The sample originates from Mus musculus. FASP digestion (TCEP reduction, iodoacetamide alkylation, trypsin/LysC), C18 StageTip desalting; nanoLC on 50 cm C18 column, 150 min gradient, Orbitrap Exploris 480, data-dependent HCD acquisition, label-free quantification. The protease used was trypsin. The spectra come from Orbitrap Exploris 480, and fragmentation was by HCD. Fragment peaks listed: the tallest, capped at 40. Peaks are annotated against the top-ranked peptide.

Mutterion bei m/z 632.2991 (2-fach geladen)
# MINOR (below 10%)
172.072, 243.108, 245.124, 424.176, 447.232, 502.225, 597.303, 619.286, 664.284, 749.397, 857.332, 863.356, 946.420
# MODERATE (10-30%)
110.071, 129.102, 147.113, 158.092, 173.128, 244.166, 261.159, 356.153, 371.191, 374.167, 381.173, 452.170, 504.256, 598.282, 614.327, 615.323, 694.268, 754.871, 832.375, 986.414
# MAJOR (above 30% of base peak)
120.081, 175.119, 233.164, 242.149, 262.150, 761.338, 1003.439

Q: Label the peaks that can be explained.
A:
H immonium 110.071
F immonium 120.081
y1-H2O 129.102
y1 147.113
int. GN 172.072
a2 233.164
int. GNA 243.108
b2 261.159
y6²⁺ 381.173
y3 447.232
int. PC[+57.0215]GH 452.170
y9²⁺ 502.225
y4 504.256
y5 664.284
y6 761.338
y7 832.375
y8 946.420
y9-NH3 986.414
y9 1003.439

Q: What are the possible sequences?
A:
#1 FLGNAPC[+57.0215]GHYK [very strong, 99%]

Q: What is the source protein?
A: Large ribosomal subunit protein mL46 (Mrpl46, Q9EQI8), residues 202 to 212.

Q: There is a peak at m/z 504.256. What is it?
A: That's y4 at m/z 504.256, in other words the last 4 residues (GHYK), charge 1+.

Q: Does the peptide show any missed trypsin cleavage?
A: The peptide contains none.

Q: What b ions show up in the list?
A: b2.